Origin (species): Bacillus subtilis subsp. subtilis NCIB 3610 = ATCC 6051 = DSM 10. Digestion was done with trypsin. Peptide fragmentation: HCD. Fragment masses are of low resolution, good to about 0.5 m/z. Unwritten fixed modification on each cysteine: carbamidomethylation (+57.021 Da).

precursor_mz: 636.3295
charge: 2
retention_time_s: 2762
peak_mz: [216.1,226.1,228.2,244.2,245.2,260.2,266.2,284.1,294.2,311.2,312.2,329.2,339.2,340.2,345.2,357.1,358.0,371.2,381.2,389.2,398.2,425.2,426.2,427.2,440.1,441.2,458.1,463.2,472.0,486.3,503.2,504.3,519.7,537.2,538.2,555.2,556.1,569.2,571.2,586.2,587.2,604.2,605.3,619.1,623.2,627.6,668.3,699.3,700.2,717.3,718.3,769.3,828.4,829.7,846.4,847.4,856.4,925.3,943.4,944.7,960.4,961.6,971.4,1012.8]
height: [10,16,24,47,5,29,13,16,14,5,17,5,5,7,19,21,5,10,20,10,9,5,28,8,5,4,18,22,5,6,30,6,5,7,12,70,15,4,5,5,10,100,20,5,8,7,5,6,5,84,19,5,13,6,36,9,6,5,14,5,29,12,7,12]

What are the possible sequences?
[Gln->pyro-Glu]-QSINELTNEIK
Confidence in the match: 99%

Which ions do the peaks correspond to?
260.2 (y2) | 389.2 (y3) | 503.2 (y4) | 604.2 (y5) | 717.3 (y6) | 846.4 (y7) | 960.4 (y8) | 312.2 (b3) | 426.2 (b4) | 555.2 (b5) | 668.3 (b6) | 769.3 (b7) | 371.2 (y3-H2O) | 586.2 (y5-H2O) | 699.3 (y6-H2O) | 828.4 (y7-H2O) | 943.4 (y8-NH3) | 294.2 (b3-H2O) | 538.2 (b5-NH3) | 284.1 (a3) | 398.2 (a4) | 427.2 (b4 isotope) | 504.3 (y4 isotope) | 556.1 (b5 isotope) | 605.3 (y5 isotope) | 718.3 (y6 isotope) | 847.4 (y7 isotope)

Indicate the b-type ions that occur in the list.
b3, b4, b5, b6 and b7.